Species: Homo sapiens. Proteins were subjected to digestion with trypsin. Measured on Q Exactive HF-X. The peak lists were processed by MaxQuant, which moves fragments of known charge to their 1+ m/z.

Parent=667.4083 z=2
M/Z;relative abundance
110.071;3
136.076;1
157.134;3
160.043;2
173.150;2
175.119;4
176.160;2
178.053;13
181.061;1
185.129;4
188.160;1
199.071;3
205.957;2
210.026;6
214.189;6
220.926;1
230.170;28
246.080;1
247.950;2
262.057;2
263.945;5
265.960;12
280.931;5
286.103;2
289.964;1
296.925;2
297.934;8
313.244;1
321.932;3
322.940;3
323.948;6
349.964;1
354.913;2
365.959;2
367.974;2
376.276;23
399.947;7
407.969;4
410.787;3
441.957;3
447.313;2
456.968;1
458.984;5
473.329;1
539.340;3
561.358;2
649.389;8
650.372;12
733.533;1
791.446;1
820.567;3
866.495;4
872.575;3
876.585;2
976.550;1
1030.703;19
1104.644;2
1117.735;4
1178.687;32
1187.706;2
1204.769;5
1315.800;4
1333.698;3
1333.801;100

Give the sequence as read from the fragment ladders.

In neutral form, the 2+ precursor at m/z 667.4083 has a mass of 1332.802 Da.

The y series is read from the C-terminus and starts from water plus a proton (19.018):
y1 376.276: +357.258 = K(+229.16)
y2 733.533: +357.257 = K(+229.16)
y3 820.567: +87.034 = S
y5 1030.703: +210.136 = a gap consistent with L/I + P
y6 1117.735: +87.032 = S
y7 1204.769: +87.034 = S
From the final y ion to the full peptide (MH+): 129.04 = perhaps E

That gives [129.04 Da]SS[210.136 Da]SK(+229.16)K(+229.16); these steps do not settle the rest.

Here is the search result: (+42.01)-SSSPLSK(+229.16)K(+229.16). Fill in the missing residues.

- (+42.01)-S: calculated 129.043, observed 129.04
- PL: calculated 210.137, observed 210.136
The peptide's calculated mass is 1332.802 Da.

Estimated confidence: very high
Fragment matches: 199.071 = b2-H2O; 230.170 = tag ion; 286.103 = b3-H2O; 376.276 = y1; 733.533 = y2; 820.567 = y3; 1030.703 = y5; 1117.735 = y6; 1204.769 = y7; 1333.801 = p